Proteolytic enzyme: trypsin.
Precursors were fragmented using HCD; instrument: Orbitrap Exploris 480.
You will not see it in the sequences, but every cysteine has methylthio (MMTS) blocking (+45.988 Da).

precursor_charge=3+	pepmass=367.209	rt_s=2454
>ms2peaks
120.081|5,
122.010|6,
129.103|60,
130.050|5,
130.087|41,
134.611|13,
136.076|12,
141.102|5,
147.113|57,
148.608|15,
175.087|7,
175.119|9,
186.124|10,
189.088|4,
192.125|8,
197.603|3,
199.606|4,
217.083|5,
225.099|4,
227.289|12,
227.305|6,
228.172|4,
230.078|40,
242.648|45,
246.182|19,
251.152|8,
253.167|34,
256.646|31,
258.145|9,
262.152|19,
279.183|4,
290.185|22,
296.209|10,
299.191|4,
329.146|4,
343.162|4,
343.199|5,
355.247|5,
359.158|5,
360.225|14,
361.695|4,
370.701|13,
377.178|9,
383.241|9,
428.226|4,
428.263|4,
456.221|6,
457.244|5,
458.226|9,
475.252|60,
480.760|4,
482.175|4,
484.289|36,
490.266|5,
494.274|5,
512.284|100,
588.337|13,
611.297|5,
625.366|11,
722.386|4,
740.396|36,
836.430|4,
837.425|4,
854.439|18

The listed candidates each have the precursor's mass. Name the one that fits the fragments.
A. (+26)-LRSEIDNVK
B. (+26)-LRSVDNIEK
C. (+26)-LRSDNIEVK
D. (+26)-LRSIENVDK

A, i.e. (+26)-LRSEIDNVK.

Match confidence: 90%
Peak annotations:
129.10  y1-H2O
130.09  y1-NH3
147.11  y1
148.61  b2++
189.09  SE-CO internal
192.13  b3++
217.08  SE internal
228.17  y2-H2O
230.08  DN internal
246.18  y2
256.65  b4++
279.18  b2-NH3
296.21  b2
329.15  DNV internal
343.16  IDN internal
343.20  y3-NH3
355.25  a3
360.23  y3
361.70  b6-H2O++
370.70  b6++
383.24  b3
457.24  y4-H2O
458.23  y4-NH3
475.25  y4
480.76  y8++
484.29  a4
494.27  b4-H2O
512.28  b4
588.34  y5
625.37  b5
722.39  b6-H2O
740.40  b6
836.43  b7-H2O
854.44  b7